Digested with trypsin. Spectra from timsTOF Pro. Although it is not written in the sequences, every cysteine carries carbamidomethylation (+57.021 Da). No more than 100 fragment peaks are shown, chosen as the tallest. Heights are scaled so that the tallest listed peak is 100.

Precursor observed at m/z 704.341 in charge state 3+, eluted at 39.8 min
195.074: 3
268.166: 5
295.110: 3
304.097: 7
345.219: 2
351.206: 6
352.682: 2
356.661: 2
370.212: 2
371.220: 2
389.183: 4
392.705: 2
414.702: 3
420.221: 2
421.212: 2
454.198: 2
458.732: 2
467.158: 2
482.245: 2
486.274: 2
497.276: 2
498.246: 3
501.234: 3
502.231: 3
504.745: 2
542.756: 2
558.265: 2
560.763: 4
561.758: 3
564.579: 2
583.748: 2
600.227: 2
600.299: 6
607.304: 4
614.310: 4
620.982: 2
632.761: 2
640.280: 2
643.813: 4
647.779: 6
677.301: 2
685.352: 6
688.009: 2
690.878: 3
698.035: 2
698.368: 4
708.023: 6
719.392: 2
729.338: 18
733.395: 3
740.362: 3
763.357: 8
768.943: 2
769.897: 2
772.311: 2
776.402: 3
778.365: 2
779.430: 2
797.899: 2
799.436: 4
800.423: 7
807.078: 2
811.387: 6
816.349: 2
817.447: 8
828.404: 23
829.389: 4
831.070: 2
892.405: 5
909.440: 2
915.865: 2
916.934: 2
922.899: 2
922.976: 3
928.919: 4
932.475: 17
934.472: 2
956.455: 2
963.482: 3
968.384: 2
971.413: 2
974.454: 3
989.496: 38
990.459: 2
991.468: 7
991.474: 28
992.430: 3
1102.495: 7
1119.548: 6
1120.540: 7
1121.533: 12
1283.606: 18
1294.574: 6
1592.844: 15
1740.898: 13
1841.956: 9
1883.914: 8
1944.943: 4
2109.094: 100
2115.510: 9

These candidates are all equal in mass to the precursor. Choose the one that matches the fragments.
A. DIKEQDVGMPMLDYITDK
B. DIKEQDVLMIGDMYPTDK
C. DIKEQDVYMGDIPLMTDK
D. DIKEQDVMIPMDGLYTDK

C, sequence DIKEQDVYMGDIPLMTDK.

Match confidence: confident
Annotated peaks:
607.304  y5
352.682  y6^2+ +P
817.447  y7 +I
932.475  y8 +D
989.496  y9 +G
1120.540  y10 +M
560.763  y10^2+
1283.606  y11 +Y
614.310  b5
729.338  b6 +D
828.404  b7 +V
414.702  b7^2+
991.474  b8 +Y
561.758  b9^2+ +M
1294.574  b11 +GD
647.779  b11^2+
799.436  y7-H2O
800.423  y7-NH3
356.661  b6-NH3^2+
811.387  b7-NH3
974.454  b8-NH3
916.934  b16-NH3^2+
304.097  internal MGD
467.158  internal YMGD